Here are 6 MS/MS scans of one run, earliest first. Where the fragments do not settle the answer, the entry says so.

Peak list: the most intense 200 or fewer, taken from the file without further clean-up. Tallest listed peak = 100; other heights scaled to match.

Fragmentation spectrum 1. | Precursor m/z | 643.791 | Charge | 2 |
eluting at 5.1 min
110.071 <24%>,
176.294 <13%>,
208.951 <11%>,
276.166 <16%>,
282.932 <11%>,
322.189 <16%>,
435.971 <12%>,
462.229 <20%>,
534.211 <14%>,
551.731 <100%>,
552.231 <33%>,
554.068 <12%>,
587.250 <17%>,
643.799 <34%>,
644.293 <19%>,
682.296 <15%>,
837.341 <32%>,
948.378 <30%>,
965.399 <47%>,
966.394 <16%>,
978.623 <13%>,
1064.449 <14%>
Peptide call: LAHQEMDGETR - near certain
Fragment ions: imm(H) (110.071), y2 (276.166), b3 (322.189), y4 (462.229), y9++ (551.731), y9++ 13C (552.231), y10++ (587.250), y7 (837.341), y8-NH3 (948.378), y8 (965.399), y8 13C (966.394)

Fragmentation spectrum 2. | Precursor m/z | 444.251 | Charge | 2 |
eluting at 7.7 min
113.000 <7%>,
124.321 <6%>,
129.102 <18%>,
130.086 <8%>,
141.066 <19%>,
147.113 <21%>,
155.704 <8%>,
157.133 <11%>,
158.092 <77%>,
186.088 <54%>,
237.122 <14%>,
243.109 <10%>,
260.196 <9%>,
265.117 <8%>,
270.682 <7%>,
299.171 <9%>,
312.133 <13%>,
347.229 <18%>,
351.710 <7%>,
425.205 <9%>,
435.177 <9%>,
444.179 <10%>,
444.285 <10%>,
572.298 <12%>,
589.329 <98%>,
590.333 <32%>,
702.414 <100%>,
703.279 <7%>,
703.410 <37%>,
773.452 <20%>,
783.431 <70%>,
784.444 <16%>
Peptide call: NAINQSIK - near certain
Fragment ions: y1-H2O (129.102), y1-NH3 (130.086), y1 (147.113), a2 (158.092), b2 (186.088), int(NQ) (243.109), y2 (260.196), b3 (299.171), y3 (347.229), y6++ (351.710), y5-NH3 (572.298), y5 (589.329), y5 13C (590.333), y6 (702.414), y7 (773.452)

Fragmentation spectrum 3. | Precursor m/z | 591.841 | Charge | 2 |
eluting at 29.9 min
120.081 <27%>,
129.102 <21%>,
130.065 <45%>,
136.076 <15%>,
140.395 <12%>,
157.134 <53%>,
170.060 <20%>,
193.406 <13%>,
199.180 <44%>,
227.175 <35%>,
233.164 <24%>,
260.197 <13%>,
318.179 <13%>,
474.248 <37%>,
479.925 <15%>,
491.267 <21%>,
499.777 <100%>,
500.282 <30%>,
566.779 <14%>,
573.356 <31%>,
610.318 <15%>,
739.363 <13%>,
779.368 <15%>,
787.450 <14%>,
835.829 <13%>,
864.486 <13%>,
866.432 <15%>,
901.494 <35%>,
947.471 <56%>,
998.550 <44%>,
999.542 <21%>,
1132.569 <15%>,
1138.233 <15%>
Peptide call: AIPNDVLAELK - near certain
Fragment ions: y1-H2O (129.102), a2 (157.134), y2 (260.197), y9-NH3++ (491.267), y9++ (499.777), y9++ 13C (500.282), y5 (573.356), b6 (610.318), y7 (787.450), y8 (901.494), y9 (998.550)

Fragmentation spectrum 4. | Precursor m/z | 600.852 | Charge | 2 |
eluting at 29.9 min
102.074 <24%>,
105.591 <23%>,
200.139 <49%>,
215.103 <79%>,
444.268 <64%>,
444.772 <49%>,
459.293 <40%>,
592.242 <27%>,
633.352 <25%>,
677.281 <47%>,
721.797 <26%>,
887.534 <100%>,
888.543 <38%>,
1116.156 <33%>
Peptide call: VDVPAFIVVNK - very likely
Fragment ions: b2 (215.103), y8++ (444.268), y8++ 13C (444.772), y4 (459.293), y8 (887.534), y8 13C (888.543)

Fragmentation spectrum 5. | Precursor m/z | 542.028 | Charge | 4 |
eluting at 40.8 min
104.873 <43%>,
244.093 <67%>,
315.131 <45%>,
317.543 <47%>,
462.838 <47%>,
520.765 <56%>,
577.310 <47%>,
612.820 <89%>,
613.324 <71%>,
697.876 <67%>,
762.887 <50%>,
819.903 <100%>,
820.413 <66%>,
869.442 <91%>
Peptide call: NEALVDEAVALMKDEYAKR - very likely
Fragment ions: b2 (244.093), b3 (315.131), y8++ (520.765), y9++ (577.310), y10++ (612.820), y10++ 13C (613.324), y12++ (697.876), y14++ (819.903), y15++ (869.442)

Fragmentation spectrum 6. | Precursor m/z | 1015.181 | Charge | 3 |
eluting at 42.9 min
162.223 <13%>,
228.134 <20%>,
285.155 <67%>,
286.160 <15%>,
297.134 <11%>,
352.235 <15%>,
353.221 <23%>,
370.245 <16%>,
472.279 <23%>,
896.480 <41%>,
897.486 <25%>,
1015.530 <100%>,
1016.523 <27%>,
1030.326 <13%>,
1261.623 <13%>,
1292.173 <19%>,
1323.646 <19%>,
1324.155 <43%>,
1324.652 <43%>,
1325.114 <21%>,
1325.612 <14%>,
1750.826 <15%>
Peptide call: LNGLPDLEILDHDAIM[+15.9949]EIEPNVNPEVK - toss-up
Fragment ions: b2 (228.134), b3 (285.155), b3 13C (286.160), y4 (472.279), y8 (896.480), y8 13C (897.486), y23++ (1323.646), y23++ 13C (1324.155), y23++ 13C2 (1324.652)

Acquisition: The sample was sourced from Eubacterium maltosivorans. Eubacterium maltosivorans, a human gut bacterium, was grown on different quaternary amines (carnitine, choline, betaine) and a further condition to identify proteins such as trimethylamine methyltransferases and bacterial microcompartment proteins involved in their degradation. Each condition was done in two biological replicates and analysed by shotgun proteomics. Recorded for this sample: material: cells; medium: basal medium with 2.5 g/L peptone and 2.5 g/L yeast extract; time: late exponential phase. Peptides were generated by digestion with trypsin. The instrument in this experiment was Orbitrap Exploris 480; ions were fragmented by HCD.